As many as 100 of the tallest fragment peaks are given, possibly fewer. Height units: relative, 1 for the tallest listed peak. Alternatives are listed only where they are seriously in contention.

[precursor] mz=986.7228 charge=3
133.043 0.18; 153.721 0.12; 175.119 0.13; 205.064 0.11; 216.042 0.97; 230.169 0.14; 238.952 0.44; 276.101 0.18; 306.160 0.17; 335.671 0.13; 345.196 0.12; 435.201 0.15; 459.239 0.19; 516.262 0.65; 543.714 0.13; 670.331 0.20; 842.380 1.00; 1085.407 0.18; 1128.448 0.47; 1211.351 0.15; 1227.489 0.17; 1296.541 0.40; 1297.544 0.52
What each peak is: y1 = 175.119, y2 = 306.160, y3 = 435.201, y9 = 1128.448, y11 = 1296.541, b1 = 345.196, b3 = 459.239, b4 = 516.262, b6 = 670.331, b8 = 842.380, b9 = 1085.407, b11 = 1227.489, int. M(ox)G = 205.064, int. AM(ox)G = 276.101, imm C(cam) = 133.043, imm Y(ph) = 216.042, intact tag = 230.169, y11 isotope = 1297.544
Best match: (tmt)-DGGGPGGDY(ph)AAM(ox)GAC(cam)PASEQGYEEMR (90%)
Monoisotopic mass: 2957.1506 Da | Backbone bonds with an ion: 12 of 25 | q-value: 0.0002 | Precursor neutral mass: 2957.147 Da | Stretches of unproven order: P5-G6, G7-D8, M12-C15, P16-A17, S18-E23

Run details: The sample was taken from Homo sapiens. The sample: material: epithelial cells; health: HER2-positive breast cancer; extract: phosphotyrosine immunoprecipitation and IMAC phosphopeptide enrichment. Protease for the digest: trypsin. Mass spectrometer Q Exactive, fragmentation HCD.